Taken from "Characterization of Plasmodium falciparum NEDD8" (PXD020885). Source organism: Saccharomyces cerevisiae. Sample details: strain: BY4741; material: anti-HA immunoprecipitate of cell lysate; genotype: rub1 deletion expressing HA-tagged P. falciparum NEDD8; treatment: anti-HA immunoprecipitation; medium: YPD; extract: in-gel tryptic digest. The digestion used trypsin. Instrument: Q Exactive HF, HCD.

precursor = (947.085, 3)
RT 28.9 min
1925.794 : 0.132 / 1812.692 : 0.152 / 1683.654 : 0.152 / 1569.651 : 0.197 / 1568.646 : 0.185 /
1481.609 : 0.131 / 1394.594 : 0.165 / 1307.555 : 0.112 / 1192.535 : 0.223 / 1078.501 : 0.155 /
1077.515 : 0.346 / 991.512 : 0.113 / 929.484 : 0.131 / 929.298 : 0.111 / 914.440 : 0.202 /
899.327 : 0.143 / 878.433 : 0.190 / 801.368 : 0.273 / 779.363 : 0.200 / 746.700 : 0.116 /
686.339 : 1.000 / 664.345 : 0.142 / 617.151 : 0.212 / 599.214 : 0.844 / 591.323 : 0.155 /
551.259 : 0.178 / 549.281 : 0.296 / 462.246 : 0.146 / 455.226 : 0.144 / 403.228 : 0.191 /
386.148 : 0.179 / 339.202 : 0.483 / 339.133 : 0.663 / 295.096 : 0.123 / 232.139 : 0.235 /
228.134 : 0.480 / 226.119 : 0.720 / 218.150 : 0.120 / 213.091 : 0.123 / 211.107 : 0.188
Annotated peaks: [(232.139, "y2 +GR"), (462.246, "y4 +MV"), (549.281, "y5 +S"), (686.339, "y6 +H"), (1077.515, "y9 +YLD"), (1192.535, "y10 +D"), (1307.555, "y11 +D"), (1394.594, "y12 +S"), (1481.609, "y13 +S"), (1568.646, "y14 +S"), (228.134, "b2 +VQ"), (801.368, "b7"), (914.440, "b8 +L"), (1925.794, "b17"), (211.107, "b2-NH3"), (226.119, "internal PQ"), (339.202, "internal PQL"), (386.148, "internal C[Carbamidomethyl]PQ"), (1569.651, "y14 isotope")]
Assignment: VQSTC[Carbamidomethyl]PQLLEDSSSDDYLDHSMVGR - 0.99
Modified residues: carbamidomethylation on C5; Explained intensity: 57%; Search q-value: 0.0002; Source protein: AP-3 complex subunit mu (APM3, P38153); Protein positions: 34-58; Observed mass: 2838.233 Da; Order not fixed by the main ion series: V1-Q2, S3-Q7, L9-D11, L18-D19, M22-V23, G24-R25